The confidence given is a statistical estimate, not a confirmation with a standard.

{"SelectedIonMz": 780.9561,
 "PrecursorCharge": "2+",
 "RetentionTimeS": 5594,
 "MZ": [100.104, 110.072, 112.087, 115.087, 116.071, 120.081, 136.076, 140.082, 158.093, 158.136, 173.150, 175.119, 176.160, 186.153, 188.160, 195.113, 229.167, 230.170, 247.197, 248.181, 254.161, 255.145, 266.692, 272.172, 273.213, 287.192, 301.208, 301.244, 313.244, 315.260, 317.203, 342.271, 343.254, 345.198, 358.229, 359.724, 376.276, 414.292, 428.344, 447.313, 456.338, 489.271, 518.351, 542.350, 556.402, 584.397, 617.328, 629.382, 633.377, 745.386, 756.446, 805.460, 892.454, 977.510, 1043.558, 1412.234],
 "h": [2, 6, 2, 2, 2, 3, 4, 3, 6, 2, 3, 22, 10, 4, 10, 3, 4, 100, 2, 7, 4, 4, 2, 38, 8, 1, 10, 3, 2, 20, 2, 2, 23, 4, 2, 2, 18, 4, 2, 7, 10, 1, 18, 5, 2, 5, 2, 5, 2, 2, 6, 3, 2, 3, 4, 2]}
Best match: (+229.16)-ILQGDATDAAK(+229.16)
Est. probability: 0.99
Modifications: a TMT 6/10/11-plex tag on the N-terminus and a TMT 6/10/11-plex tag on K11
Elemental formula: C62[13C]8H119N15[15N]2O22
Mass error: +3.3 ppm
Bond coverage: 8 of 10
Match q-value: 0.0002
Stretches of unproven order: G4-D5, A6-T7
Fragment assignments:
230.17,whole tag
343.25,b1
315.26,a1
376.28,y1
518.35,y3
456.34,b2
447.31,y2
756.45,b5
584.40,b3
1043.56,b8
977.51,y8
805.46,y6
633.38,y4
428.34,a2
556.40,a3

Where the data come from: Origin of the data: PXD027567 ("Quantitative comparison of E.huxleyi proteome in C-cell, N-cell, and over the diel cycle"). Organism: Emiliania huxleyi. Digestion of the proteins employed trypsin. Acquisition details: instrument Q Exactive HF, fragmentation HCD.